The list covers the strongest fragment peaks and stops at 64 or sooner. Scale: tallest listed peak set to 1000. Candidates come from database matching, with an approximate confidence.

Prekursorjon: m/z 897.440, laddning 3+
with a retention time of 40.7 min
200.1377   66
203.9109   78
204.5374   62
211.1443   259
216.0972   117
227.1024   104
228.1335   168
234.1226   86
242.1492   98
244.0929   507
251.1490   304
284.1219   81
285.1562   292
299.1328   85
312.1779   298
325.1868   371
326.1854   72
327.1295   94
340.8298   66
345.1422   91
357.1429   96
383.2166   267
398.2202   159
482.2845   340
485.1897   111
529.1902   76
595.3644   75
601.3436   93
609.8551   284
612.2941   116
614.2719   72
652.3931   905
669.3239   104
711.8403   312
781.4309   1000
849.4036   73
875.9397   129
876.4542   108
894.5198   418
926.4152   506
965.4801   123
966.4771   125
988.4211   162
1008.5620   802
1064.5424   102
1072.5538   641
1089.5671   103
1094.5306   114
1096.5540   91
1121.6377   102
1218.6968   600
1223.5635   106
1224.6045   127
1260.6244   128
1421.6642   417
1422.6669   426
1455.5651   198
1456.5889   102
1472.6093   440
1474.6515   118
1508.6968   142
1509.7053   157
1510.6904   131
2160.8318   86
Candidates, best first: {"(+43.01)-EATSDPSRTPEEEPLNLEGLVAHR": "99%"}
Bond coverage: 14 of 23 | Observed mass: 2689.298 Da
Ion assignments: internal LN-28 = 200.1377, internal PL = 211.1443, a2 = 216.0972, internal PE = 227.1024, internal LN = 228.1335, b2 = 244.0929, y2 = 312.1779, internal PLN = 325.1868, b3-18 = 327.1295, b3 = 345.1422, y3 = 383.2166, y4 = 482.2845, internal PEEE = 485.1897, b5-18 = 529.1902, y5 = 595.3644, y11-17(2+) = 601.3436, y11(2+) = 609.8551, y6 = 652.3931, y7 = 781.4309, y8 = 894.5198, b9 = 988.4211, y9 = 1008.5620, y19(2+) = 1072.5538, y10 = 1121.6377, y11 = 1218.6968, b13-17 = 1455.5651, b13 = 1472.6093

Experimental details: The sample is from Homo sapiens. Conditions of this sample: material: lung tissue; clinical group: lung squamous cell carcinoma tumor; method: label-free LC-MS/MS, Q Exactive, basic reversed-phase fractionation; fraction: bRPLC fraction 08. Enzyme: trypsin. Ions fragmented via HCD.